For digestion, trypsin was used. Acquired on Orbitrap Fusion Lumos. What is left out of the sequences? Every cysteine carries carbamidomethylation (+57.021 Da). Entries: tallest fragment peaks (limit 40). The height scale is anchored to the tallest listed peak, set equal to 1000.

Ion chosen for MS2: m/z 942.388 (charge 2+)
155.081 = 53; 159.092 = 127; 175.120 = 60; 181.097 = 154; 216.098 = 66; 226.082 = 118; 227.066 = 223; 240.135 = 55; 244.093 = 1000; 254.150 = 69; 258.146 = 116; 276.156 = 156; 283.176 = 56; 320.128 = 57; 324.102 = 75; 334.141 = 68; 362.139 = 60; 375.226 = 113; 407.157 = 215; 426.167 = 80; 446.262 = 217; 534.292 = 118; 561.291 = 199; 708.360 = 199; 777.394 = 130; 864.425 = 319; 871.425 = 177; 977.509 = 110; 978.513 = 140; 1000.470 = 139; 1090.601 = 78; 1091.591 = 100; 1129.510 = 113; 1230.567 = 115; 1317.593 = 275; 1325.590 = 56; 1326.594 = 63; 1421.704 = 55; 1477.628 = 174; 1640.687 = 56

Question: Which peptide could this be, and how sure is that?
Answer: DQYCSTEQ(+0.98)YFDAVEK
Posterior probability: 99%

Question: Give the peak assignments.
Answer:
* 216.098 = a2
* 226.082 = b2-18
* 227.066 = b2-17
* 244.093 = b2
* 258.146 = y2-18
* 276.156 = y2
* 324.102 = int YC
* 334.141 = int FDA
* 375.226 = y3
* 407.157 = b3
* 426.167 = int YFD
* 446.262 = y4
* 561.291 = y5
* 708.360 = y6
* 871.425 = y7
* 1000.470 = y8
* 1129.510 = y9
* 1230.567 = y10
* 1317.593 = y11
* 1477.628 = y12
* 1640.687 = y13

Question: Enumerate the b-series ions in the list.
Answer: b2 and b3.

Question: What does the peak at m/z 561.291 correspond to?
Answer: m/z 561.291 is labelled y5, which refers to the last 5 residues (DAVEK), charge 1+.